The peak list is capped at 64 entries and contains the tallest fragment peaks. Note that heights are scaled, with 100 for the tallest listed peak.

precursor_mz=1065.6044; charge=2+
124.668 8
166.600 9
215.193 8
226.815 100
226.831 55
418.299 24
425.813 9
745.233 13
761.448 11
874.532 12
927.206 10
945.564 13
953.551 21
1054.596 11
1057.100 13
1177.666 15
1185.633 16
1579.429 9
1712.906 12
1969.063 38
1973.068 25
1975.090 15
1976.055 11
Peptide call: [TMTpro]-LSQQLAMTPQLQQAIR
P(correct): 0.90
PTMs: a TMTpro tag on the N-terminus
Molecular formula: C86[13C]7H161N25[15N]2O27S
Precursor error: -0.4 ppm
Matched intensity: 32%
Backbone bonds with an ion: 6 of 15
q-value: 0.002
Residues the ladder does not order: S2-Q4, P9-R16
Labelled peaks: y8 953.551; y9 1054.596; y10 1185.633; y15 1712.906; b1 418.299; b4 761.448; b5 874.532; b6 945.564; b8 1177.666; parent-NH3++ 1057.100

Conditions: Proteins were proteolysed with trypsin. Spectra were acquired on Orbitrap Fusion Lumos.